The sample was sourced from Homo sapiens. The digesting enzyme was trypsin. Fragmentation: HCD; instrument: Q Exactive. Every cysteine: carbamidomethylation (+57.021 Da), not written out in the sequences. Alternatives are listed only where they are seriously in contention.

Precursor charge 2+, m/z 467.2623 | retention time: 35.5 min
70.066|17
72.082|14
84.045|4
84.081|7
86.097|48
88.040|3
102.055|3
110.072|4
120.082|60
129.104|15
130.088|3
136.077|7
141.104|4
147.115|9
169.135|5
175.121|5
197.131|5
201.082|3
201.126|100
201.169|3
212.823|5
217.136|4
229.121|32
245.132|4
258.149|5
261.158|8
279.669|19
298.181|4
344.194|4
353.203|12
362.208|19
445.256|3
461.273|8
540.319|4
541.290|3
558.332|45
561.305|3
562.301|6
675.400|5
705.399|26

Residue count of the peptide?
Residue count: 8.

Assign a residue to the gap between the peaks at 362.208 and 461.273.
A gap of 99.065 fits valine (V), residue mass 99.068.

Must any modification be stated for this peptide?
No.

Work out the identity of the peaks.
201.126	a2
120.082	imm F
86.097	imm L/I
558.332	y5
229.121	b2
705.399	y6
279.669	y5^2+
362.208	y3
70.066	imm P
129.104	y1-H2O
72.082	imm V
353.203	y6^2+
147.115	y1
461.273	y4
261.158	y2
84.081	imm K-NH3
197.131	PV internal
169.135	PV-CO internal
245.132	FP internal
298.181	PVT internal
344.194	y3-H2O
540.319	y5-H2O
217.136	FP-CO internal
130.088	y1-NH3
88.040	a1

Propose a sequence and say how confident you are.
* DIFPVTNK [secure]

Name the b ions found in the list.
b2.

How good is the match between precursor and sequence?
Calc. m/z 467.2556, error +14.2 ppm.